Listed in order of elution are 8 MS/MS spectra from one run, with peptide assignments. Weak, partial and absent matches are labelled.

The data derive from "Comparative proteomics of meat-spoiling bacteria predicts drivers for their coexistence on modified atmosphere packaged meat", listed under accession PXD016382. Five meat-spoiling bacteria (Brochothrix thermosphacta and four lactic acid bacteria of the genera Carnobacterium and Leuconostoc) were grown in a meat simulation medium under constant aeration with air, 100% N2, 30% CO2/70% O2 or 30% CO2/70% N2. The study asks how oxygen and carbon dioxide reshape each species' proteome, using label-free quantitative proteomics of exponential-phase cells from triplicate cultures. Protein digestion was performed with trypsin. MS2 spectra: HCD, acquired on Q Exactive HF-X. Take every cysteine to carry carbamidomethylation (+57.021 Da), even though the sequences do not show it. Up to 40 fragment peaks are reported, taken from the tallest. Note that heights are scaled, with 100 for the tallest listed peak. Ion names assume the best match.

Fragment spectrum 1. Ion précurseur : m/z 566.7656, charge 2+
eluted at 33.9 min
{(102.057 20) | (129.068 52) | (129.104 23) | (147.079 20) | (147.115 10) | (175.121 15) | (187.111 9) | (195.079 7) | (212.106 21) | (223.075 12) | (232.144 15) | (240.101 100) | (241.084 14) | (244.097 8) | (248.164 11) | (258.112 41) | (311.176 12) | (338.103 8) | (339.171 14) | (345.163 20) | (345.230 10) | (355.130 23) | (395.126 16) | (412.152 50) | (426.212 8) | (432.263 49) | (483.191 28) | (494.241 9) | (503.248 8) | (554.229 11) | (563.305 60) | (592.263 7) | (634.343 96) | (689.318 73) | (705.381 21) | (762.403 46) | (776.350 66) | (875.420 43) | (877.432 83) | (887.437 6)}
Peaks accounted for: [(175.121, "y1"), (232.144, "y2"), (345.230, "y3"), (432.263, "y4"), (875.420, "y9"), (258.112, "b2"), (355.130, "b3"), (412.152, "b4"), (483.191, "b5"), (554.229, "b6"), (240.101, "b2-H2O"), (241.084, "b2-NH3"), (338.103, "b3-NH3"), (395.126, "b4-NH3"), (102.057, "a1")]
Best hit: EQN(-nh3)GAAM(ox)SLGR
ID confidence: medium, 75%
Alternatives: none found
Neutral mass: 1131.517 Da

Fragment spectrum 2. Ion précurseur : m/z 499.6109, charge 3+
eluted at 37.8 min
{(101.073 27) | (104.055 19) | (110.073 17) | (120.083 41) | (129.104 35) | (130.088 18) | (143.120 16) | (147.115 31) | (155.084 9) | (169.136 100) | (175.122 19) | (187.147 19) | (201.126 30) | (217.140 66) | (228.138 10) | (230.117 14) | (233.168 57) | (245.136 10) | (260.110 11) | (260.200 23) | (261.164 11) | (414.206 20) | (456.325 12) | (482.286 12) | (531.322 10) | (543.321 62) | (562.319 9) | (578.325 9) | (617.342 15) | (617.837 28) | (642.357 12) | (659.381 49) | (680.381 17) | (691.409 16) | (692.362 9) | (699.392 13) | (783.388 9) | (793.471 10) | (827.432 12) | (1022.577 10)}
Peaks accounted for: [(147.115, "y1"), (260.200, "y2"), (543.321, "y5"), (680.381, "y6"), (793.471, "y7"), (1022.577, "y9"), (562.319, "y10^2+"), (245.136, "b2"), (129.104, "y1-H2O"), (130.088, "y1-NH3"), (617.342, "y11-H2O^2+"), (617.837, "y11-NH3^2+"), (217.140, "a2"), (101.073, "imm Q"), (104.055, "imm M"), (110.073, "imm H")]
Best hit: LMQTTQLHPGELK as its M+1 isotope
ID confidence: high, 98%
Alternatives: none found
Mods: none | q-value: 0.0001 | Neutral mass: 1495.811 Da (M+1 peak) | Residues the ladder does not order: L1-M2, T5-Q6, P9-E11

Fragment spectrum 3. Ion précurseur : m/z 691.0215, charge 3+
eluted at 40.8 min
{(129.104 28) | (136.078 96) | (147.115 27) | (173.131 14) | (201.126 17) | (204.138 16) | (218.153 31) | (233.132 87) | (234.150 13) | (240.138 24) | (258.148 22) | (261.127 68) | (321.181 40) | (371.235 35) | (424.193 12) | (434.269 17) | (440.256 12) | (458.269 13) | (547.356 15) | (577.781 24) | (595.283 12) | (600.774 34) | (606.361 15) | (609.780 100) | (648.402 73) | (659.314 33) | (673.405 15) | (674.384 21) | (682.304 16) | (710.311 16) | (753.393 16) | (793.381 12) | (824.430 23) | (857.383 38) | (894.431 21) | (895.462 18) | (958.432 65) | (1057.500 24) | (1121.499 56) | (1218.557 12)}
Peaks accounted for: [(147.115, "y1"), (204.138, "y2"), (753.393, "y7"), (824.430, "y8"), (895.462, "y9"), (129.104, "y1-H2O"), (201.126, "y4-NH3^2+")]
Best hit: DKWQLQTSSTAAM(ox)TSTLGK as its M+1 isotope
ID confidence: fairly high, 90%
Alternatives: none found
Mods: oxidation on M13 | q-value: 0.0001 | Neutral mass: 2070.043 Da (M+1 peak) | Residues the ladder does not order: D1-T10, M13-L17

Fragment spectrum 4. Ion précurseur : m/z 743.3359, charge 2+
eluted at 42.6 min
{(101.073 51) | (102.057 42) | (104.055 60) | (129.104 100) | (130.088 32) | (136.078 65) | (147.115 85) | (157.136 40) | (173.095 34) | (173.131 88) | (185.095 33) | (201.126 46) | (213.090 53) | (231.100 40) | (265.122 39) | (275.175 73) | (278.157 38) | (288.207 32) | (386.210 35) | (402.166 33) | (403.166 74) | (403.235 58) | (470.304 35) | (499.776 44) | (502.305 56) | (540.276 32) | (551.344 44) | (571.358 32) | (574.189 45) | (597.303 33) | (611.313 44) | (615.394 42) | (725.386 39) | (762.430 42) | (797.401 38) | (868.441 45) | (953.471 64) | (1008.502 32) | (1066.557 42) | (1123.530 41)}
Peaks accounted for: [(147.115, "y1"), (275.175, "y3"), (403.235, "y4"), (502.305, "y5"), (615.394, "y6"), (762.430, "y7"), (1008.502, "y9"), (1123.530, "y10"), (231.100, "b2"), (129.104, "y1-H2O"), (130.088, "y1-NH3"), (201.126, "y2-NH3"), (386.210, "y4-NH3"), (213.090, "b2-H2O"), (574.189, "b5-H2O"), (102.057, "a1"), (101.073, "imm Q"), (104.055, "imm M")]
Best hit: ETMDDMM(ox)IVQGAK as its M+1 isotope
ID confidence: fairly high, 95%
Alternatives: none found
Mods: oxidation on M7 | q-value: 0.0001 | Neutral mass: 1484.657 Da (M+1 peak) | Residues the ladder does not order: E1-T2, D5-M6, G11-A12

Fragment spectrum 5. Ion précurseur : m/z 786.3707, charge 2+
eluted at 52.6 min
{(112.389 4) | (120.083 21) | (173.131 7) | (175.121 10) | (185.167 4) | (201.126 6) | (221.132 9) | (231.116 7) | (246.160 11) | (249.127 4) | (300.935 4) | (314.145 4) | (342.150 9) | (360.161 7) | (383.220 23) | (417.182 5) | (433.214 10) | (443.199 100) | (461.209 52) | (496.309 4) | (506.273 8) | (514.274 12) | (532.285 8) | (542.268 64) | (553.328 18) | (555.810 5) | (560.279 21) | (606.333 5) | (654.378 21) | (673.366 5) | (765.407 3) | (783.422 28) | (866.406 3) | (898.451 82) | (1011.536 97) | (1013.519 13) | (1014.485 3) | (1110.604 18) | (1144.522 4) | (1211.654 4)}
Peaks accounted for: [(175.121, "y1"), (246.160, "y2"), (866.406, "y7"), (1144.522, "y9"), (120.083, "imm F")]
Best hit: TPDLMFEYAEQAR as its M+1 isotope
ID confidence: very low, 25%
Alternatives: none found
Neutral mass: 1570.727 Da (M+1 peak)

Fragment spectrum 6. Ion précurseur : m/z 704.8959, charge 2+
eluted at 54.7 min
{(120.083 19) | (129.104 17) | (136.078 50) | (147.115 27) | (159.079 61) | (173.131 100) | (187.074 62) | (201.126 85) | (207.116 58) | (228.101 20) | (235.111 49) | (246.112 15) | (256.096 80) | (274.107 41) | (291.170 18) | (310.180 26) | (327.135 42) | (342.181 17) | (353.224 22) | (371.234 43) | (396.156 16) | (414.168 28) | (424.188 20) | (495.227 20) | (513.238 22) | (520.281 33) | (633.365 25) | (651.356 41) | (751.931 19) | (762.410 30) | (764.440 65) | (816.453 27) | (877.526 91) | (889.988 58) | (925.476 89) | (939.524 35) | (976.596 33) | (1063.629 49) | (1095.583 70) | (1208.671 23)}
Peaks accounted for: [(147.115, "y1"), (291.170, "y3"), (520.281, "y5"), (633.365, "y6"), (762.410, "y7"), (925.476, "y8"), (1095.583, "y10"), (1208.671, "y11"), (201.126, "b2"), (371.234, "b4"), (129.104, "y1-H2O"), (353.224, "b4-H2O"), (173.131, "a2"), (136.078, "imm Y")]
Best hit: SIIGIYELTQSGK
ID confidence: high, 99%
Alternatives: none found
Mods: none | Precursor error: +11.6 ppm | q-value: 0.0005 | Neutral mass: 1407.777 Da | Residues the ladder does not order: S1-I2, T9-Q10, S11-G12
Likely co-fragmented peptide: DASASVILNNLYK (2+), giving b2 187.074, b3 274.107, y2 310.180, y5 651.356, y6 764.440, y7 877.526, y8 976.596, y9 1063.629

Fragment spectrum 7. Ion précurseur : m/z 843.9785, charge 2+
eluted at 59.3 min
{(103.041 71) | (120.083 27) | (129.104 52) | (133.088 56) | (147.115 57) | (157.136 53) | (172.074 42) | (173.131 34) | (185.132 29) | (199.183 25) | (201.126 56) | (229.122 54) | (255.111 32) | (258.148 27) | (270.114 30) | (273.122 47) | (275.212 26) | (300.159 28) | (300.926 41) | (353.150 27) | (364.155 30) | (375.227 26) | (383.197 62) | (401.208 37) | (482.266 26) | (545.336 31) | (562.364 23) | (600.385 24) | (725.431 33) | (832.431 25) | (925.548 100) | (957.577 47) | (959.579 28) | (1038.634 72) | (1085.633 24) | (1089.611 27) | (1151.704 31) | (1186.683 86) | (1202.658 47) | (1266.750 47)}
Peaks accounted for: [(147.115, "y1"), (275.212, "y2"), (562.364, "y5"), (725.431, "y6"), (925.548, "y8"), (1038.634, "y9"), (1266.750, "y11"), (172.074, "b2"), (273.122, "b3"), (129.104, "y1-H2O"), (545.336, "y5-NH3"), (255.111, "b3-H2O"), (364.155, "internal-TFD"), (120.083, "imm F")]
Best hit: GNTFDLLSLYSSLKK as its M+1 isotope
ID confidence: high, 99%
Alternatives: none found
Mods: none | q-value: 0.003 | Neutral mass: 1685.942 Da (M+1 peak) | Residues the ladder does not order: G1-N2, D5-L6, S8-L9, S11-L13
Likely co-fragmented peptide: LDATVTQADLLAVVEK (2+), giving b2 229.122, b3 300.159, y3 375.227, b4 401.208, y9 957.577, y10 1085.633, y11 1186.683

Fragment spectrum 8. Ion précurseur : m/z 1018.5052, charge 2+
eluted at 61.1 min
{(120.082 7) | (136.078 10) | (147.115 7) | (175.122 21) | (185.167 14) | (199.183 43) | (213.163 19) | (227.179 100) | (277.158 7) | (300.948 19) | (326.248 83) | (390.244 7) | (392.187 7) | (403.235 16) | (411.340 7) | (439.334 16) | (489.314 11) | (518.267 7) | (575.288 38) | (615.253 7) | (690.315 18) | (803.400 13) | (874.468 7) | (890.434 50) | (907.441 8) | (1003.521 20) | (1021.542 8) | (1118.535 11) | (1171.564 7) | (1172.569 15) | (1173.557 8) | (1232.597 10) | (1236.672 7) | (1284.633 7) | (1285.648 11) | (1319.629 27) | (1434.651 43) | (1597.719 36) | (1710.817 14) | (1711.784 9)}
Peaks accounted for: [(147.115, "y1"), (907.441, "y8"), (1171.564, "y10"), (1284.633, "y11"), (120.082, "imm F"), (136.078, "imm Y"), (1172.569, "y10 13C"), (1285.648, "y11 13C")]
Best hit: EGTDFTVITYGLCVEMAK as its M+2 isotope
ID confidence: low, 50%
Alternatives: none found
Neutral mass: 2034.996 Da (M+2 peak)